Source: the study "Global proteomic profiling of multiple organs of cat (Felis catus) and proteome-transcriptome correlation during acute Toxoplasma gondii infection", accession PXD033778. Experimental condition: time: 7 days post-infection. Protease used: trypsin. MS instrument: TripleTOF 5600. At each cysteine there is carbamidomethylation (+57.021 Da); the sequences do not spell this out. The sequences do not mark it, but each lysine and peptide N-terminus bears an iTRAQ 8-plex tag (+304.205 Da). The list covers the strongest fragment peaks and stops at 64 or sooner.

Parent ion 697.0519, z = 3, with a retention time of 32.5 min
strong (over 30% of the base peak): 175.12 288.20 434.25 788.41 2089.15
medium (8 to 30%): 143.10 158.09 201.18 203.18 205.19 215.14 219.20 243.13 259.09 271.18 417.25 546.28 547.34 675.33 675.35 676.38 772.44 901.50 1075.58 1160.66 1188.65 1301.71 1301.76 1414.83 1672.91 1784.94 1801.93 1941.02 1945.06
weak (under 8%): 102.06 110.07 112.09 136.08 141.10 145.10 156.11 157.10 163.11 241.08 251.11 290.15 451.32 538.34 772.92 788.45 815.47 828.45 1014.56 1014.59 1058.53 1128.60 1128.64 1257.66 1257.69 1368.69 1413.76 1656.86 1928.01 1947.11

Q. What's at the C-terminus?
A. The residue is arginine (R).

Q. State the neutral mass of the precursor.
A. 2088.134 Da, i.e. (m/z − 1.00728) × 3.

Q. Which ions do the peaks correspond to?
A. 175.12 -> y1; 288.20 -> y2; 417.25 -> y3; 546.28 -> y4; 675.33 -> y5; 788.41 -> y6; 901.50 -> y7; 1014.59 -> y8; 1128.64 -> y9; 1257.66 -> y10; 1413.76 -> y11; 828.45 -> y13++; 434.25 -> b1; 547.34 -> b2; 676.38 -> b3; 1075.58 -> b6; 1188.65 -> b7; 1301.76 -> b8; 1414.83 -> b9; 772.44 -> b10++; 1672.91 -> b11; 1801.93 -> b12; 158.09 -> y1-NH3; 271.18 -> y2-NH3; 815.47 -> b4-NH3; 1058.53 -> b6-NH3; 1784.94 -> b12-NH3; 1160.66 -> a7; 2089.15 -> precursor; 215.14 -> LE-CO internal; 241.08 -> EE-H2O internal; 243.13 -> LE internal; 259.09 -> EE internal; 102.06 -> E immonium; 112.09 -> R-NH3 immonium

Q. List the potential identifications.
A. ELERENLLLEEELR (almost certain)

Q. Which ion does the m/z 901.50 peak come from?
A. At m/z 901.50 the ion is y7, which denotes the last 7 residues (LLEEELR), charge 1+.

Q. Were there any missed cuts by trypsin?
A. The peptide has 1, after R4.